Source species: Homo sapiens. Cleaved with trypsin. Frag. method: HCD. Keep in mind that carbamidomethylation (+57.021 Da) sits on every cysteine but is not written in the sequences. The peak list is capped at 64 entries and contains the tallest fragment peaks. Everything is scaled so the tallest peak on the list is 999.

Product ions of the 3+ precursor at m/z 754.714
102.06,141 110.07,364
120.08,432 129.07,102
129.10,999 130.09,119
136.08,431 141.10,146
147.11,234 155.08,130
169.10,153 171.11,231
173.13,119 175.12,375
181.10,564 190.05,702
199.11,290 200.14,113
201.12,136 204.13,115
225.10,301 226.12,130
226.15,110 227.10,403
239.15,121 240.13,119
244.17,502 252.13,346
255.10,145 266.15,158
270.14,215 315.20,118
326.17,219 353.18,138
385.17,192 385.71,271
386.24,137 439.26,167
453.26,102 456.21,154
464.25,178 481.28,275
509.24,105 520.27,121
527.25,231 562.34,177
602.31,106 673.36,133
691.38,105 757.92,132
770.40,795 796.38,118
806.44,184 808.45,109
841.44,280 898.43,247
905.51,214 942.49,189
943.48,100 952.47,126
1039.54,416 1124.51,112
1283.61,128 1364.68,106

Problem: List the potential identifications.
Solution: [+42.0106]-M[+15.9949]EPPASKVPEVPTAPATDAAPK [almost certain]

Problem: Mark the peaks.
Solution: {"147.11": "y1", "244.17": "y2", "315.20": "y3", "386.24": "y4", "602.31": "y6", "673.36": "y7", "770.40": "y8", "385.71": "y8²⁺", "841.44": "y9", "942.49": "y10", "1039.54": "y11", "520.27": "y11²⁺", "190.05": "b1", "898.43": "b8", "1124.51": "b10", "129.10": "y1-H2O", "130.09": "y1-NH3", "226.15": "y2-H2O", "255.10": "b2-CH4SO", "240.13": "int APA", "252.13": "int PTA-H2O", "266.15": "int PPA", "270.14": "int PTA", "326.17": "int VPE", "353.18": "int PPAS", "385.17": "int PATD", "456.21": "int PATDA", "481.28": "int PPASK", "527.25": "int PATDAA", "102.06": "imm E"}

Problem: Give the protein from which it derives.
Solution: Septin-9 (SEPTIN9, Q9UHD8), residues 165 to 186.

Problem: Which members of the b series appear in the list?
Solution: b1, b8 and b10.

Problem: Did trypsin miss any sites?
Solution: Missed cleavages: 1; C-terminal to K7.

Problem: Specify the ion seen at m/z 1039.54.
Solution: m/z 1039.54 = y11; the last 11 residues (PTAPATDAAPK), charge 1+.